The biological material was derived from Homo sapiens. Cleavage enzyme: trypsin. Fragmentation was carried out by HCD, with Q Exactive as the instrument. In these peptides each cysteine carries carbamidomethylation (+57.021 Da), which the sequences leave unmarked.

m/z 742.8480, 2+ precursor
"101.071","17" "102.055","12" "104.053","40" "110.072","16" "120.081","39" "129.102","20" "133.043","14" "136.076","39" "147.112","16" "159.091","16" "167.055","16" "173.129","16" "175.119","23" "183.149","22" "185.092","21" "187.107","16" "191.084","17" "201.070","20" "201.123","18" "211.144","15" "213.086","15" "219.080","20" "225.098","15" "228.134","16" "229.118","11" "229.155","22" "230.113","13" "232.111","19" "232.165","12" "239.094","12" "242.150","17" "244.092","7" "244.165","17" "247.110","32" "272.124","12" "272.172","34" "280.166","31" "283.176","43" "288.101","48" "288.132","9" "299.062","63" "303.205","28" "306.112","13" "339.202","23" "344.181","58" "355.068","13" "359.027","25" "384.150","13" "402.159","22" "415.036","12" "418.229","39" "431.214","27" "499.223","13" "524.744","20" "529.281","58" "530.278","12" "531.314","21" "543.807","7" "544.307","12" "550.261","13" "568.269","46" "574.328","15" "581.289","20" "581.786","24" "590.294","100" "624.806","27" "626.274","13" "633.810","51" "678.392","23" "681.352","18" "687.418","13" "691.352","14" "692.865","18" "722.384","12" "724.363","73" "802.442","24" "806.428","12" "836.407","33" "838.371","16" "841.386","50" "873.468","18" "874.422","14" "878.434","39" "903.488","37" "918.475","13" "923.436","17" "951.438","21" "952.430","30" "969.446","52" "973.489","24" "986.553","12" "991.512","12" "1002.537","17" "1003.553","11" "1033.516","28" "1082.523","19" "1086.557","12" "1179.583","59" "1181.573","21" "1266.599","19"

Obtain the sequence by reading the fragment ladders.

At charge 2+, a precursor m/z of 742.8480 gives a neutral mass of 1483.681 Da.

y series, read from the C-terminus, beginning at water plus a proton (19.018):
y? 344.181: +325.163 = an unassigned stretch
y? 431.214: +87.033 = S
y? 568.269: +137.055 = H
y? 681.352: +113.083 = L/I
y? 841.386: +160.034 = C(+57.02)
y? 969.446: +128.060 = Q
y? 1082.523: +113.077 = L/I
y? 1179.583: +97.060 = P
y? 1266.599: +87.016 = S
Beyond the last y ion, up to the whole peptide (MH+): 218.09 = a gap (could be A + F, or A + M(+15.99), or M + S, in either order)

b ions read from the N-terminal end; the starting point is a proton (1.007):
b2 219.080: +218.073 = a gap (could be A + M(+15.99), or M + S, in either order)
b3 306.112: +87.032 = S

Combined: <gap 218.073>SPLQCLHS<gap 325.163>. These steps give only the mass of each gap. L stands for leucine or isoleucine, which have the same mass.

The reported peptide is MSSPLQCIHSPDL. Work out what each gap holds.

218.073 Da is MS, whose residues add up to 218.073.
325.163 Da is PDL, whose residues add up to 325.164.
Calculated mass 1483.680 Da; observed 1483.681 Da.

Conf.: confident, 99%
Explained peaks:
101.071 → imm(Q)
104.053 → imm(M)
110.072 → imm(H)
133.043 → imm(C(cam))
191.084 → a2+
201.070 → b2-H2O+
219.080 → b2+
229.118 → y2-H2O+
272.124 → internal SSP
288.101 → b3-H2O+
306.112 → b3+
339.202 → internal PLQ
344.181 → y3+
431.214 → y4+
550.261 → y5-H2O+
568.269 → y5+
581.289 → y10-H2O++
581.786 → y10-NH3++
590.294 → y10++
624.806 → y11-H2O++
633.810 → y11++
681.352 → y6+
841.386 → y7+
951.438 → y8-H2O+
969.446 → y8+
1082.523 → y9+
1179.583 → y10+
1266.599 → y11+